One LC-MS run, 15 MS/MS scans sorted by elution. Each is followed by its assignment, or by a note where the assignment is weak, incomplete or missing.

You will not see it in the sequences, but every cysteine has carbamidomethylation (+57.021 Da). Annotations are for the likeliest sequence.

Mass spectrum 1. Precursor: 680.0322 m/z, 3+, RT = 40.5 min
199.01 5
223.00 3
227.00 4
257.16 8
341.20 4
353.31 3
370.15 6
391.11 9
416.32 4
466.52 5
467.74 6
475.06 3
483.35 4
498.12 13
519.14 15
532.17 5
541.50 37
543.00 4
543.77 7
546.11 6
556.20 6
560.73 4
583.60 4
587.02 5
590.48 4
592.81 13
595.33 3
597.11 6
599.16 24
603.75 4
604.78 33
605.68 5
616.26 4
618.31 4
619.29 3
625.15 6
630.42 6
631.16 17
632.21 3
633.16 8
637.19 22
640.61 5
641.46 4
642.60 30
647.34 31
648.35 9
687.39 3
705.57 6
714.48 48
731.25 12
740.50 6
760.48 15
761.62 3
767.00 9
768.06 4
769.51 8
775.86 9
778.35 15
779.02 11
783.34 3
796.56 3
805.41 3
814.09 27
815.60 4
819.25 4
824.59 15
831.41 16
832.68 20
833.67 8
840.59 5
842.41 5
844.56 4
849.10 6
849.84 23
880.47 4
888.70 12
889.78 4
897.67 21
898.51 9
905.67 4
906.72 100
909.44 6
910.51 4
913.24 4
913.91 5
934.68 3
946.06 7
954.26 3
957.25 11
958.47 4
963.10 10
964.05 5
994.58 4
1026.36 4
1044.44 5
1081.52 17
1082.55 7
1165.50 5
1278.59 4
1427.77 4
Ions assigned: y3 391.11, y4 519.14, y5 647.34, y7 831.41, y8 994.58, y8++ 498.12, y9 1081.52, y9++ 541.50, y13 1427.77, y13++ 714.48, y14++ 778.35, y15++ 814.09, y16++ 849.84, y17++ 906.72, y18++ 963.10, b2 227.00, b3 341.20, b5 483.35, b9 842.41, b10 957.25, b11 1044.44, b13 1278.59, b16++ 824.59, b17++ 888.70, b17+++ 592.81, b18++ 946.06, y17-H2O++ 897.67, y17+++ or b12++ 604.78, y11++ or y18+++ 642.60, y6 or b15++ 760.48, y5 M+1 648.35, y9 M+1 1082.55
Sequence: IINAAKGSSN(+0.98)SYAIKKKDE
Confidence: 0.98
Molecular formula: C88H148N24O31
Bonds covered: 16 of 18
Observed mass: 2037.075 Da

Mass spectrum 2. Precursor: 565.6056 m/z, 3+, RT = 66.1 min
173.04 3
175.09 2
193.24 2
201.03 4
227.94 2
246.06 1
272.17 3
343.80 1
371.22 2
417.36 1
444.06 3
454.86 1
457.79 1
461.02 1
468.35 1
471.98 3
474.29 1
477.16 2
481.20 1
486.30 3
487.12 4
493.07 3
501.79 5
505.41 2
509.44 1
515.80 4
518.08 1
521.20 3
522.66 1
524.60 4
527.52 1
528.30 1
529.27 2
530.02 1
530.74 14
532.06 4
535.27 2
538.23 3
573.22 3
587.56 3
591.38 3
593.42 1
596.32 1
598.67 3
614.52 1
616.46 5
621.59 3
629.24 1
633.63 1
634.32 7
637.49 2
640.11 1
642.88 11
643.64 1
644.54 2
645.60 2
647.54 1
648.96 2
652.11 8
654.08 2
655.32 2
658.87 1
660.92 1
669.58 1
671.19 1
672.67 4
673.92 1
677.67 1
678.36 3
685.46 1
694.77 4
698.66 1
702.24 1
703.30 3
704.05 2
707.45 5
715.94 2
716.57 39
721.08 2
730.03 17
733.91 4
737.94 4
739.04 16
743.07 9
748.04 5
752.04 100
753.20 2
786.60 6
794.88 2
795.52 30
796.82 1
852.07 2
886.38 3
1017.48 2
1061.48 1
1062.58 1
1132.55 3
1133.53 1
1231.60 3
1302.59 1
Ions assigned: y14++ 748.04, b2 201.03, b3 272.17, b4 371.22, b12++ 642.88, b13++ 716.57, b14++ 752.04, b15++ 795.52, y14-H2O++ 739.04, b14-H2O++ 743.07, a2 173.04, b15+++ or y15-H2O+++ 530.74
Sequence: SLAVDKHYGDPTFASS
Confidence: 0.99
Molecular formula: C75H111N19O26
Bonds covered: 7 of 15
Species: Schizosaccharomyces pombe
Observed mass: 1693.795 Da
Termini: one end was not made by the enzyme

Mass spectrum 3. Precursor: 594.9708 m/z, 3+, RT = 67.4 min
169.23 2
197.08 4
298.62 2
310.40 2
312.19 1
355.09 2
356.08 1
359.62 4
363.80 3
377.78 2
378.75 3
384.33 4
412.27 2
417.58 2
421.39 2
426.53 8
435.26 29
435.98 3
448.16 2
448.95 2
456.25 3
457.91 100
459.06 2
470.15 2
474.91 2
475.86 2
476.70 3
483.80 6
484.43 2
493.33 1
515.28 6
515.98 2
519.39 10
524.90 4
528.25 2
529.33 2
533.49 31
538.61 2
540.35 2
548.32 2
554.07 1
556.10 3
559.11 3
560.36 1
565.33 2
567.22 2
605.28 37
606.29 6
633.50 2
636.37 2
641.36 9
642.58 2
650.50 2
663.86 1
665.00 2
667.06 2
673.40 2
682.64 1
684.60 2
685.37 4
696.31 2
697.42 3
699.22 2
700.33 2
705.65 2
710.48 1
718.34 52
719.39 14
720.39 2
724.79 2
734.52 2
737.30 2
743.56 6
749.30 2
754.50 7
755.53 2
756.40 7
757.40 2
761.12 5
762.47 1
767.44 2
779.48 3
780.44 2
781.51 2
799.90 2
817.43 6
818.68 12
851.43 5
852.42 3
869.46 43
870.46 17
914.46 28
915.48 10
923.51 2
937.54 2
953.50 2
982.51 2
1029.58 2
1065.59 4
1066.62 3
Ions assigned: y4 548.32, y5 605.28, y6 718.34, y7 817.43, y8 914.46, y8++ 457.91, y9 1029.58, y9++ 515.28, b4 456.25, b6 641.36, b7 754.50, b8 869.46, b8++ 435.26, b9++ 483.80, b10 1065.59, b10++ 533.49, b14++ 761.12, b15++ 818.68, y6-H2O 700.33, b8-H2O 851.43, b8-H2O++ 426.53, y5 M+1 606.29, y6 M+1 719.39, b7 M+1 755.53, b8 M+1 870.46, y8 M+1 915.48, b10 M+1 1066.62
Sequence: LARN(+0.98)GQLDPVIGREDE
Confidence: 0.95
Molecular formula: C74H123N23O28
Bonds covered: 10 of 15
Species: Schizosaccharomyces pombe
Observed mass: 1781.891 Da

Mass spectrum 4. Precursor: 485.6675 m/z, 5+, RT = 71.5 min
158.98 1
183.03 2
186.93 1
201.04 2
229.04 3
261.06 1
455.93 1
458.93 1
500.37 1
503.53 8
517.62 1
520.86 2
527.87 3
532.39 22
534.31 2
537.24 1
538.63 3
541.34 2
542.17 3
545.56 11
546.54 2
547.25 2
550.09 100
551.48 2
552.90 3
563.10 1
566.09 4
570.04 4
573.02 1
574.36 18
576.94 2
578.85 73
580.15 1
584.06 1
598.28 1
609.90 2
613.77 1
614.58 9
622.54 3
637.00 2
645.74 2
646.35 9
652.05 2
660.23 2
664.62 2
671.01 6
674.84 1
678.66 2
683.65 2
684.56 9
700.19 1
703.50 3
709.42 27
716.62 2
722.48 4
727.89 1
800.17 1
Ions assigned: y12++ 664.62, y20+++ 709.42, b2 229.04
Sequence: LDAN(+0.98)GILKVTAVEKTTGRSAHIE
Confidence: 0.45
Also possible: other 0.55
Observed mass: 2423.301 Da

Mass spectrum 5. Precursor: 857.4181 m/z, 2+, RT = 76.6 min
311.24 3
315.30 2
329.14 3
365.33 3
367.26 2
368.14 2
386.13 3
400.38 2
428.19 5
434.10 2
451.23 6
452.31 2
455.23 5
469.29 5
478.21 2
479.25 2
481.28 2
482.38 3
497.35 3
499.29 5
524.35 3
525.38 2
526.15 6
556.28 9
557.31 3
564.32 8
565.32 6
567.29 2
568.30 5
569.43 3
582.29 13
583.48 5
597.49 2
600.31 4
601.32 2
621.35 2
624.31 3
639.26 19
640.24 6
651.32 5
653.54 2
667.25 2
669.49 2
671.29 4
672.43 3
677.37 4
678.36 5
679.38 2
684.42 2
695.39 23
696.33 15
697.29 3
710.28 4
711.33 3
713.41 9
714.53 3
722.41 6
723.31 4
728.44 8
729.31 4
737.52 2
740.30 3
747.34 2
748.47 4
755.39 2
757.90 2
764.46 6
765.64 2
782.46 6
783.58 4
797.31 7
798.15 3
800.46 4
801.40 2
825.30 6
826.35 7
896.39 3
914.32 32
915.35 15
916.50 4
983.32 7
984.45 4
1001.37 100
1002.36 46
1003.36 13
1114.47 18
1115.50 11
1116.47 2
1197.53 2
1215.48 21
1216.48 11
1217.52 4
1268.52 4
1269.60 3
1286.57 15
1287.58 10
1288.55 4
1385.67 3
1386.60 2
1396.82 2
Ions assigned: y4 455.23, y5 556.28, y6 671.29, y7 728.44, y9 914.32, y10 1001.37, y11 1114.47, y12 1215.48, y13 1286.57, y14 1385.67, b3 329.14, b4 428.19, b5 499.29, b6 600.31, b7 713.41, b8 800.46, y7-H2O 710.28, y8-H2O 825.30, y8-NH3 826.35, y9-H2O 896.39, y10-H2O 983.32, y12-H2O 1197.53, y13-H2O 1268.52, b3-H2O 311.24, b5-H2O 481.28, b6-H2O 582.29, b7-H2O 695.39, b8-H2O 782.46, y5 M+1 557.31, b6-H2O M+1 583.48, b6 M+1 601.32, b7 M+1 714.53, y7 M+1 729.31, b8-H2O M+1 783.58, b8 M+1 801.40, y9 M+1 915.35, y10 M+1 1002.36, y11 M+1 1115.50, y12 M+1 1216.48, y13 M+1 1287.58, y14 M+1 1386.60
Sequence: ISQVATISAN(+0.98)GDTHIGE
Confidence: 0.95
Molecular formula: C71H116N20O29
Bonds covered: 10 of 16
Species: Schizosaccharomyces pombe
Observed mass: 1712.822 Da

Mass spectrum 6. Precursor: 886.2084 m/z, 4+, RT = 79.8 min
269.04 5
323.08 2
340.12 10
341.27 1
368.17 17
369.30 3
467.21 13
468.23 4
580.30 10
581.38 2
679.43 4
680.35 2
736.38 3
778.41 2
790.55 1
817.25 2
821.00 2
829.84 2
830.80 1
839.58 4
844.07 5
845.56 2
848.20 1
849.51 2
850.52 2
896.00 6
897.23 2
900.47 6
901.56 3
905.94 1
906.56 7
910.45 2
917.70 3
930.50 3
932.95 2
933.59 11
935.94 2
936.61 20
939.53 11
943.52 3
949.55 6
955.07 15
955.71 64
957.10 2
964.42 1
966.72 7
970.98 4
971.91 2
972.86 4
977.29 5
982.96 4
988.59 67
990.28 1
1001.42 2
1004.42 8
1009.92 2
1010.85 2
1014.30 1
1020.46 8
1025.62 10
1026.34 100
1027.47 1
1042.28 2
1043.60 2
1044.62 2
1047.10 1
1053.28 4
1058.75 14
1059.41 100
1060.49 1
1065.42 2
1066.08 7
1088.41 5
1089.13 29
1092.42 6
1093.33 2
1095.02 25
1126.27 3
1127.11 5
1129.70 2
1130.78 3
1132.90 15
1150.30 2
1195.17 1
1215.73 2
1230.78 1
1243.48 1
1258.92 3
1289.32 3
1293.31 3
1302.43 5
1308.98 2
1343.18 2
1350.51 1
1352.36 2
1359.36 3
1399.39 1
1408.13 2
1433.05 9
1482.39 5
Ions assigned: y9 778.41, y19++ 939.53, y26++ 1289.32, y30+++ 955.07, y31+++ 988.59, y32+++ 1026.34, b3 269.04, b4 368.17, b5 467.21, b6 580.30, b7 679.43, b8 736.38, a4 or b7++ 340.12, y21-H2O++ or y33+++ 1058.75, b35+++ or y22-NH3++ 1095.02, b4 M+1 369.30, b5 M+1 468.23, b6 M+1 581.38, b7 M+1 680.35
Sequence: (+26.02)-AGNVVIVGGGDTATVAKKYGKEDALSHVSTGGGASLE
Confidence: 0.40
Also possible: other 0.60
Observed mass: 3540.804 Da

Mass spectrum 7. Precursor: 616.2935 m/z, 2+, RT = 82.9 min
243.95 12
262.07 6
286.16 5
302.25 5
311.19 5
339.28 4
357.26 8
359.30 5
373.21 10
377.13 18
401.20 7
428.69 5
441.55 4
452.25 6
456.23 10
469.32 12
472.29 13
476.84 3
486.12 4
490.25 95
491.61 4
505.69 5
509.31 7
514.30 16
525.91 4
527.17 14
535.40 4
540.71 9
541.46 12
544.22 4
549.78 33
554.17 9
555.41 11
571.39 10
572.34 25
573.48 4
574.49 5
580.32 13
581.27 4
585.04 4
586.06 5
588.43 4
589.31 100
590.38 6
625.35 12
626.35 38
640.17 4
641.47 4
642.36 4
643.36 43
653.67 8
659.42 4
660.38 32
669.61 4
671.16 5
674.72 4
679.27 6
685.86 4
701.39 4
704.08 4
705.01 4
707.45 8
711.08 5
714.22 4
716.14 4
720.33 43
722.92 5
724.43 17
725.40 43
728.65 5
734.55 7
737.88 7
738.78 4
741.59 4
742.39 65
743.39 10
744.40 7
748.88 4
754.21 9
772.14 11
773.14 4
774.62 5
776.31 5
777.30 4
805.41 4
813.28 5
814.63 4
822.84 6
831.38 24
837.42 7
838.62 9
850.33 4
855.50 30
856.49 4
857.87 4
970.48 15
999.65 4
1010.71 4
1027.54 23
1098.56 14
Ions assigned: y3 262.07, y4 377.13, y5 490.25, y6 589.31, y7 660.38, y9 831.38, b3 302.25, b4 401.20, b6 572.34, b7 643.36, b8 742.39, b9 855.50, b10 970.48, b11 1027.54, b12 1098.56, y5-H2O 472.29, y6-H2O 571.39, y7-H2O 642.36, b7-H2O 625.35, b7-NH3 626.35, b8-H2O 724.43, b8-NH3 725.40, b9-H2O 837.42, a4 373.21, b6 M+1 573.48, y6 M+1 590.38, b8 M+1 743.39, b9 M+1 856.49
Sequence: VSDVGNAVLDGAD
Confidence: 0.99
Molecular formula: C50H82N14O22
Bonds covered: 9 of 12
Species: Schizosaccharomyces pombe
Observed mass: 1230.572 Da
Termini: one end was not made by the enzyme

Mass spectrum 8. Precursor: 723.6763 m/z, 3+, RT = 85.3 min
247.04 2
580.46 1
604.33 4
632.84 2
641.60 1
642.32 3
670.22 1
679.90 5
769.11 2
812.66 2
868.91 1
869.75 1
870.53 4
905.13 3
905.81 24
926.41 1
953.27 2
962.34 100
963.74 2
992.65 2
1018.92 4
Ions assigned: y2 247.04, b14++ 769.11, b15++ 812.66, b17++ 905.81, b18++ 962.34, b19++ 1018.92
Sequence: SVGEGHPDKICDQISDAILD
Confidence: 0.90
Molecular formula: C90H145N25O35S
Bonds covered: 5 of 19
Species: Schizosaccharomyces pombe
Observed mass: 2168.007 Da
Termini: one end was not made by the enzyme

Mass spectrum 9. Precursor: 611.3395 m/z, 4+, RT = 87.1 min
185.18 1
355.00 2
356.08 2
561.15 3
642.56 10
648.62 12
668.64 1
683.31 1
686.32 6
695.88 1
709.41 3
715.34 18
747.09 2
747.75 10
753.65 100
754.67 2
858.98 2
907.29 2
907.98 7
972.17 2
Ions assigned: y16++ 907.98, y18+++ 686.32, y19+++ 715.34, y20+++ 753.65, b2 185.18, y17-H2O+++ 642.56, y11++ or y17+++ 648.62, y20-H2O+++ or y20-NH3+++ 747.75
Sequence: AIDSIEPPARPTDKPLRLPLQD
Confidence: 0.90
Molecular formula: C108H180N30O34
Bonds covered: 4 of 21
Observed mass: 2441.329 Da
Termini: one end was not made by the enzyme

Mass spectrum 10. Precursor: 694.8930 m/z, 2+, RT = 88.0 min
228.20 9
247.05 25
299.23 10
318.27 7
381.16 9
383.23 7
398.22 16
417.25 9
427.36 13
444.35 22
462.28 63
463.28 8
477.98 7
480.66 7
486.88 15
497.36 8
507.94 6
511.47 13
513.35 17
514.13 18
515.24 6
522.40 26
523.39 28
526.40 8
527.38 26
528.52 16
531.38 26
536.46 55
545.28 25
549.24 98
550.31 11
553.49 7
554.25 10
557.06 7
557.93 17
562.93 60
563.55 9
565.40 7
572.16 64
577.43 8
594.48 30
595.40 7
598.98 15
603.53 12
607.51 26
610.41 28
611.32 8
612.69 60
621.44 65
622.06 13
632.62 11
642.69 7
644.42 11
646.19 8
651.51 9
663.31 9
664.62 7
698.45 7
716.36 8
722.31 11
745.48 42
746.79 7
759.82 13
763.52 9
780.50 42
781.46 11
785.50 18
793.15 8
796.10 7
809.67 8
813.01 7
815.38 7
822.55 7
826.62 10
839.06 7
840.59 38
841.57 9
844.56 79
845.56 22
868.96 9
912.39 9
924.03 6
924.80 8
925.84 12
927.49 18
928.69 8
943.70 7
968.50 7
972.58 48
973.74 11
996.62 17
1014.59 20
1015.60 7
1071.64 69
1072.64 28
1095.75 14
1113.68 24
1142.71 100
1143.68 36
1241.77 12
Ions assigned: y2 247.05, y3 318.27, y4 417.25, y5 545.28, y6 644.42, y8 840.59, y9 927.49, y11 1113.68, b4 462.28, b5 549.24, b7 745.48, b8 844.56, b9 972.58, b10 1071.64, b10++ 536.46, b11 1142.71, b12 1241.77, b12++ 621.44, y8-H2O 822.55, b4-H2O 444.35, b5-H2O 531.38, b4 M+1 463.28, b5 M+1 550.31, y8 M+1 841.57, b8 M+1 845.56, b9 M+1 973.74, b10 M+1 1072.64, b11 M+1 1143.68
Sequence: KFSVSPVVQVAVE
Confidence: 0.99
Molecular formula: C64H105N15O19
Bonds covered: 9 of 12
Species: Schizosaccharomyces pombe
Observed mass: 1387.771 Da
Termini: one end was not made by the enzyme

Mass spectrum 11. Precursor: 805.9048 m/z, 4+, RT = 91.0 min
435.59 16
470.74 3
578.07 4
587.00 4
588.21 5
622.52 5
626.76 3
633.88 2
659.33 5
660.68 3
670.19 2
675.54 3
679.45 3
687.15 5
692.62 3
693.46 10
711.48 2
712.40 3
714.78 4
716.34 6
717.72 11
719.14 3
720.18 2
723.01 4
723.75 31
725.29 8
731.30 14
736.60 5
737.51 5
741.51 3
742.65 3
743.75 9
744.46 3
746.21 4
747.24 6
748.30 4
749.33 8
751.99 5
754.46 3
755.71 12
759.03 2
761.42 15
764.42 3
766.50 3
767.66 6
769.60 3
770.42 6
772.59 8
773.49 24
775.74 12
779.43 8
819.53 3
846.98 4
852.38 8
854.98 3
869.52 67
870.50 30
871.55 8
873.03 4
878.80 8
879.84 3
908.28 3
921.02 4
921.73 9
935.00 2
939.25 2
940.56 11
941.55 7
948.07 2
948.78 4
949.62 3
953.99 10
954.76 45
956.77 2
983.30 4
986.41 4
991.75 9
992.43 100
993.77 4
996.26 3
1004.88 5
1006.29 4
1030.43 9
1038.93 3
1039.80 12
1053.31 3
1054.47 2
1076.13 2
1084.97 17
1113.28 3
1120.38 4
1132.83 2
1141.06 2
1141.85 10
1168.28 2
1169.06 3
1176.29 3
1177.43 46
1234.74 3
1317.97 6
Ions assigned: y6 659.33, y7 772.59, y8 869.52, y8++ 435.59, y9 940.56, b19++ 1084.97, b19+++ 723.75, b20+++ 761.42, b24+++ 878.80, y8 M+1 870.50, y9 M+1 941.55
Sequence: EKFNPSEKVISNASCTTNCLAPLAKVIND
Confidence: 0.99
Molecular formula: C137H226N38O47S2
Bonds covered: 6 of 28
Observed mass: 3219.590 Da
Termini: one end was not made by the enzyme

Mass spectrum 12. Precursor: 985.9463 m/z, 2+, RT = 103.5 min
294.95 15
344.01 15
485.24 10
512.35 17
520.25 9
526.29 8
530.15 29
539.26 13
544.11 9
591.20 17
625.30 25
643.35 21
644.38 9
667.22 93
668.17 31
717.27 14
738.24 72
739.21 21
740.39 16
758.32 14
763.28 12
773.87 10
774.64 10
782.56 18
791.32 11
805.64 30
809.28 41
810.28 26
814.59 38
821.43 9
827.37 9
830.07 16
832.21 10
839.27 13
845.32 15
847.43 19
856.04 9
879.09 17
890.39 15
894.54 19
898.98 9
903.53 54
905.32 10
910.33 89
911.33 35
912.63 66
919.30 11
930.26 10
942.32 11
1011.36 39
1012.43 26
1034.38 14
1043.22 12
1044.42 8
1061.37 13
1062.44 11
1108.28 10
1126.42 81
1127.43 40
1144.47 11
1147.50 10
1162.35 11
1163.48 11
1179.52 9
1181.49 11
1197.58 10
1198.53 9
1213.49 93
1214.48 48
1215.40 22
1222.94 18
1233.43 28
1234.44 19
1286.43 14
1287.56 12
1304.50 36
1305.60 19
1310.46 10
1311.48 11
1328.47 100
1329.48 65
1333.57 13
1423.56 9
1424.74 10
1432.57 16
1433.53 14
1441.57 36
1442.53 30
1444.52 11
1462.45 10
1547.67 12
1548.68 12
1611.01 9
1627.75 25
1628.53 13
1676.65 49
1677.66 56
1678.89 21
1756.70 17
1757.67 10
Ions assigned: y2 294.95, y4 539.26, y5 667.22, y6 738.24, y7 809.28, y8 910.33, y9 1011.36, y10 1126.42, y11 1213.49, y12 1328.47, y13 1441.57, y14 1627.75, y14++ 814.59, y15 1756.70, b3 344.01, b4 530.15, b5 643.35, b6 758.32, b7 845.32, b9 1061.37, b10 1162.35, b11 1233.43, b12 1304.50, b13 1432.57, b14 1547.67, b15 1676.65, b16++ 912.63, y7-H2O 791.32, y12-H2O 1310.46, y12-NH3 1311.48, y13-H2O 1423.56, b5-H2O 625.30, b7-H2O 827.37, b8-H2O 942.32, b10-H2O 1144.47, b12-H2O 1286.43, b5 M+1 644.38, y5 M+1 668.17, y6 M+1 739.21, y7 M+1 810.28, y8 M+1 911.33, y9 M+1 1012.43, b9 M+1 1062.44, y10 M+1 1127.43, y11 M+1 1214.48, b11 M+1 1234.44, b12-H2O M+1 1287.56, b12 M+1 1305.60, y12 M+1 1329.48, b13 M+1 1433.53, y13 M+1 1442.53, b14 M+1 1548.68, b15 M+1 1677.66, y15 M+1 1757.67
Sequence: TIEWLDSN(+0.98)TTAAKDEFE
Confidence: 0.95
Molecular formula: C86H127N19O34
Bonds covered: 15 of 16
Species: Schizosaccharomyces pombe
Observed mass: 1969.878 Da

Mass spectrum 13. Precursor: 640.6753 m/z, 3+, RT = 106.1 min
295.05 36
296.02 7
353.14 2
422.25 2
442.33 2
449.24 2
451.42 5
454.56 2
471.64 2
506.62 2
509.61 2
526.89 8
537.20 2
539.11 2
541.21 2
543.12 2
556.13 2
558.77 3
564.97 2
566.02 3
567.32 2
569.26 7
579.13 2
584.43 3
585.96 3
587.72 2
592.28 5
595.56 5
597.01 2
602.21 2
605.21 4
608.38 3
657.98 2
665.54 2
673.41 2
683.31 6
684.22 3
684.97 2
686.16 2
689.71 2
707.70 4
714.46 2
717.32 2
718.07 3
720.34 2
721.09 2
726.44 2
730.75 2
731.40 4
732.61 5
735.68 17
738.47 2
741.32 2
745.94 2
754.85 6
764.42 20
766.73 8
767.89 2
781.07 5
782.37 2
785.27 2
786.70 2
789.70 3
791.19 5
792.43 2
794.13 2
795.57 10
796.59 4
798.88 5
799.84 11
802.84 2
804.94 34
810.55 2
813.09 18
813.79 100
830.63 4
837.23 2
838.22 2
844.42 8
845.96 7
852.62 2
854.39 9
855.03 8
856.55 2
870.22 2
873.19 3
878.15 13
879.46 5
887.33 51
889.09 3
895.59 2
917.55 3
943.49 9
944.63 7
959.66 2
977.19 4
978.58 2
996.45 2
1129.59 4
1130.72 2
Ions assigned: y2 295.05, y8 791.19, y16++ 854.39, b7 731.40, b8 844.42, b9 943.49, b10 1129.59, b14++ 735.68, b16++ 813.79, b17++ 887.33, b17-H2O++ 878.15, b16-NH3++ or b16-H2O++ 804.94, b9 M+1 944.63, b10 M+1 1130.72
Sequence: VITTSKTIVWN(+0.98)GPAGVFE
Confidence: 0.85
Also possible: other 0.15
Molecular formula: C89H138N20O27
Bonds covered: 8 of 17
Species: Schizosaccharomyces pombe
Observed mass: 1919.004 Da

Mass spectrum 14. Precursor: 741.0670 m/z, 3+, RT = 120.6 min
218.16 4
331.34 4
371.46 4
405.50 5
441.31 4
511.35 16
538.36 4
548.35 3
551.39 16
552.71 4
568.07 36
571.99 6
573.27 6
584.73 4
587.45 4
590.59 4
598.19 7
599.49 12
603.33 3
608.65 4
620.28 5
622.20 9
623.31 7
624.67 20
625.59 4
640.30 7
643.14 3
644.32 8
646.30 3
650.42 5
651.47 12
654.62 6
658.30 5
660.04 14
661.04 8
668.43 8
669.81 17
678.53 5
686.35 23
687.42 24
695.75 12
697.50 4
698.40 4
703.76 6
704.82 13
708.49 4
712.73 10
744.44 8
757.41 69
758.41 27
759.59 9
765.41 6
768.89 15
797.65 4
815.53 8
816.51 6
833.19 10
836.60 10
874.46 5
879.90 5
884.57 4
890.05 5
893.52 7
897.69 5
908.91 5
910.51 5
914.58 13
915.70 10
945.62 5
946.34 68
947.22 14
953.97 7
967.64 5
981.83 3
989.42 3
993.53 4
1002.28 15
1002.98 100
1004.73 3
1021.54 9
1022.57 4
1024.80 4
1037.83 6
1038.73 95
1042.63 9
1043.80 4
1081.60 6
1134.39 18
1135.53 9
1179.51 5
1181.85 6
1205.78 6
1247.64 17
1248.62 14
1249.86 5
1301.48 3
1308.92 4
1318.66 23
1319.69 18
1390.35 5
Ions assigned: y2 218.16, y7 815.53, y8 914.58, y9 1042.63, b6 573.27, b7 686.35, b8 757.41, b12 1179.51, b18++ 946.34, b19++ 1002.98, b7-H2O 668.43, b9-H2O 836.60, b8 M+1 758.41, y9 M+1 1043.80
Sequence: FVASPALAPPEVQVDQQLLAQ
Confidence: 0.90
Molecular formula: C101H161N25O31
Bonds covered: 8 of 20
Species: Schizosaccharomyces pombe
Observed mass: 2220.179 Da
Termini: one end was not made by the enzyme

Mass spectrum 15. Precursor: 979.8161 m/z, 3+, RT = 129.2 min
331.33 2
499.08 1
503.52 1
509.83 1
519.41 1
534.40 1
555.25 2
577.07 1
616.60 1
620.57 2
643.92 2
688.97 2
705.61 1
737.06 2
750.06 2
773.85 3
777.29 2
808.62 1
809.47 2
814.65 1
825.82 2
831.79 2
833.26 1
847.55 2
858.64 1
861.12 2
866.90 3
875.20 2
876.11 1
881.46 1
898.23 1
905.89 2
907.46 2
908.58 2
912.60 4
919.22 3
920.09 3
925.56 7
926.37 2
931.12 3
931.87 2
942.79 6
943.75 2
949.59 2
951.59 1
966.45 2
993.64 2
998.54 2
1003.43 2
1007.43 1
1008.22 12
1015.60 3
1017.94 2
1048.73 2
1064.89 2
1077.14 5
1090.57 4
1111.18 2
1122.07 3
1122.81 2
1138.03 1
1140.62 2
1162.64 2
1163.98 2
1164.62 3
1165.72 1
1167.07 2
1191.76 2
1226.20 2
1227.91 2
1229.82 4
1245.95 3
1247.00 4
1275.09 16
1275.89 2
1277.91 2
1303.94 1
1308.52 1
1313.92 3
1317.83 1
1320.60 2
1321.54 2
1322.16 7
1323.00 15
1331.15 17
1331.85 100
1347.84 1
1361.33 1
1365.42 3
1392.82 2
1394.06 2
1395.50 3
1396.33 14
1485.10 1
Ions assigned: b12 1321.54, b20++ 1064.89, b21++ 1122.07, b24++ 1275.09, b25++ 1331.15, b25-H2O++ 1322.16, b25-NH3++ 1323.00
Sequence: VISNASCTTNCLAPLAKVINDTFGIEE
Confidence: 0.90
Molecular formula: C125H205N33O44S2
Bonds covered: 5 of 26
Observed mass: 2936.426 Da
Termini: one end was not made by the enzyme

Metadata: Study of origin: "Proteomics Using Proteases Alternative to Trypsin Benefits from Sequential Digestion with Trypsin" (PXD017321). Source species: Schizosaccharomyces pombe OY26. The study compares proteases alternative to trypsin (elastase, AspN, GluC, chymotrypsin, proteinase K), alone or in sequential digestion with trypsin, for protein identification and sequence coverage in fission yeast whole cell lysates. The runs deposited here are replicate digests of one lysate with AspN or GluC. Recorded for this sample: strain: oy26; material: whole cell lysate; extract: in-gel digest with GluC. Proteins were cut into peptides with Glu-C. Setup: LTQ Orbitrap Elite, CID. The fragment scans are low resolution (about ±0.5 m/z).